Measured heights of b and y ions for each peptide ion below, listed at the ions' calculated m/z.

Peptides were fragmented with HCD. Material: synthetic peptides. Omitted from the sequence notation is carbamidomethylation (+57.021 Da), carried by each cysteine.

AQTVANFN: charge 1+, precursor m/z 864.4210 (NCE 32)
133.06	8	y1
200.10	86	b2
280.13	66	y2
301.15	100	b3
394.17	14	y3
400.22	30	b4
465.21	14	y4
471.26	16	b5
585.30	5	b6
732.37	25	b7

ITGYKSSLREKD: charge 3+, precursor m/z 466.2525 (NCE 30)
134.04	3	y1
215.14	10	b2
262.14	2	y2
417.72	2	y7++
481.77	16	y8++
547.28	2	y4
563.30	9	y9++
591.81	53	y10++
632.36	2	b11++
642.33	100	y11++
660.37	2	y5
747.40	6	y6
834.43	22	y7
962.53	5	y8

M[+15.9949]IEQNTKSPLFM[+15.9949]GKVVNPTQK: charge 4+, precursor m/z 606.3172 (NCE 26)
147.11	20	y1
261.13	15	b2
275.17	5	y2
473.27	10	y4
492.27	15	y13+++
521.29	5	y14+++
559.31	10	y10++
587.31	15	y5
632.84	20	y11++
635.68	10	y17+++
678.37	20	y18+++
686.38	10	y6
689.38	10	y12++
721.38	100	y19+++
737.91	35	y13++
759.08	20	y20+++
781.42	35	y14++
785.45	10	y7
845.47	10	y15++

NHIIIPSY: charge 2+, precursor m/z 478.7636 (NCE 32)
182.08	43	y1
252.11	67	b2
269.11	18	y2
365.19	100	b3
366.17	36	y3
478.28	81	b4
591.36	51	b5
775.45	3	b7

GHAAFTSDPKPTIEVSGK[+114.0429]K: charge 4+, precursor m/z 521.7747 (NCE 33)
147.11	8	y1
195.09	35	b2
266.12	30	b3
267.16	3	y4++
316.69	4	y5++
337.16	23	b4
338.17	3	b10+++
389.25	17	y2
446.27	29	y3
484.23	29	b5
488.28	2	y8++
533.30	100	y4
536.80	4	y9++
585.28	12	b6
605.80	21	b12++
632.37	39	y5
649.38	9	y11++
662.34	12	b13++
672.31	6	b7
726.86	13	b14++
761.42	17	y6
787.34	61	b8
874.46	3	y15++
884.39	3	b9
969.49	3	b18++
1012.48	6	b10
1072.60	8	y9

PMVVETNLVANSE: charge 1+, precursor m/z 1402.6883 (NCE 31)
229.10	53	b2
328.17	99	b3
427.24	79	b4
556.28	53	b5
657.33	51	b6
771.37	61	b7
884.45	100	b8
983.52	21	b9

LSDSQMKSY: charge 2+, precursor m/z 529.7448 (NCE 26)
182.08	39	y1
201.12	47	b2
269.11	29	y2
316.15	10	b3
328.66	2	y5++
397.21	25	y3
403.18	5	b4
429.69	3	y7++
439.21	5	b8++
473.20	7	y8++
528.25	25	y4
531.24	8	b5
656.31	15	y5
662.28	11	b6
743.34	35	y6
790.38	14	b7
858.37	99	y7
877.41	20	b8
945.40	100	y8

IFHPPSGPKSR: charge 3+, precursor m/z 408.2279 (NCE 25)
261.16	3	b2
364.71	9	y7++
398.22	11	b3
413.23	100	y8++
481.76	21	y9++
555.30	3	y10++
631.35	2	y6
728.40	5	y7
825.46	4	y8

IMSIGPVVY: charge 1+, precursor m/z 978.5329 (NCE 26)
245.13	5	b2
281.15	23	y2
332.16	11	b3
380.22	1	y3
445.25	4	b4
477.27	100	y4
502.27	9	b5
534.29	93	y5
599.32	3	b6
647.38	34	y6
698.39	33	b7
734.41	27	y7
797.46	31	b8
865.45	3	y8

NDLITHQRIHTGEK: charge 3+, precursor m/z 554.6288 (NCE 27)
147.11	8	y1
230.08	40	b2
333.18	3	y3
343.16	35	b3
420.74	1	y7++
434.22	5	y4
456.25	4	b4
484.77	7	y8++
489.76	3	b8++
553.30	20	y9++
557.29	1	b5
571.28	3	y5
603.82	95	y10++
614.83	2	b10++
660.36	100	y11++
665.35	8	b11++
693.87	2	b12++
694.35	3	b6
716.90	91	y12++
758.39	10	b13++
774.42	33	y13++

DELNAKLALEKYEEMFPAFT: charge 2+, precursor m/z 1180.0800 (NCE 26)
245.08	6	b2
267.13	13	y2
358.16	4	b3
435.22	100	y4
472.20	5	b4
543.24	12	b5
582.29	19	y5
671.34	4	b6
713.33	2	y6
784.42	10	b7
842.38	1	y7
855.46	8	b8
889.44	2	b15++
962.97	5	b16++
968.54	7	b9
1011.50	1	b17++
1047.02	3	b18++
1097.58	7	b10
1225.68	2	b11
1262.58	1	y10

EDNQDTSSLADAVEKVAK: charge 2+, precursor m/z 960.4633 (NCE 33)
147.11	54	y1
218.15	51	y2
245.08	25	b2
317.22	36	y3
359.12	18	b3
445.31	63	y4
574.36	51	y5
673.42	25	y6
744.46	51	y7
838.43	15	y16++
859.49	48	y8
930.53	72	y9
1043.61	45	y10
1130.64	66	y11
1217.67	100	y12
1318.72	45	y13
1433.75	45	y14